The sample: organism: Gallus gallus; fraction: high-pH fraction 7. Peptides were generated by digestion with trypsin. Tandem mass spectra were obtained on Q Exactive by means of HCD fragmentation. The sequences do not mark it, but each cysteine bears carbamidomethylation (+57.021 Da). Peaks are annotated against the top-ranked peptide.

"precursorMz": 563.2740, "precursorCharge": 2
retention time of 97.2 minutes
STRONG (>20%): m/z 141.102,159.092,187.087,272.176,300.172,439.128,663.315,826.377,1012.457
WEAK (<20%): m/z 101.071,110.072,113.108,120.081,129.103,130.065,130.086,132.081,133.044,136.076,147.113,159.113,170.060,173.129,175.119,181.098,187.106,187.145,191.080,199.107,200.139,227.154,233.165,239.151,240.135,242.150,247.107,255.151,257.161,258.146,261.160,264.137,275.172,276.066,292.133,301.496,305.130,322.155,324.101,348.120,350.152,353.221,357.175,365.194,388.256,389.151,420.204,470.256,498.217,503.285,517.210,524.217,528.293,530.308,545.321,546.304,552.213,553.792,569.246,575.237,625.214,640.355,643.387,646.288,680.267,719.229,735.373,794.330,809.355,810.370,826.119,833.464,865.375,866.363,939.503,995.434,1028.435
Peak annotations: 147.113 y1, 275.172 y2, 388.256 y3, 503.285 y4, 663.315 y5, 826.377 y6, 1012.457 y7, 300.172 b2, 129.103 y1-H2O, 130.086 y1-NH3, 257.161 y2-H2O, 258.146 y2-NH3, 646.288 y5-NH3, 809.355 y6-NH3, 995.434 y7-NH3, 498.217 y7-NH3++, 272.176 a2, 242.150 LQ internal, 276.066 CD internal, 322.155 WY-CO internal, 324.101 YC internal, 350.152 WY internal, 357.175 DLQ internal, 389.151 CDL internal, 439.128 YCD internal, 517.210 CDLQ internal, 552.213 YCDL internal, 101.071 imm(Q), 133.044 imm(C(cam)), 136.076 imm(Y), 159.092 imm(W)
Match: LWYCDLQK
Confidence: 0.99
Modifications: only the fixed ones
Chemical formula: C52H76N12O14S
Precursor error: +0.9 ppm
Bond coverage: 7 of 7
Observed mass: 1124.533 Da
Stretches of unproven order: none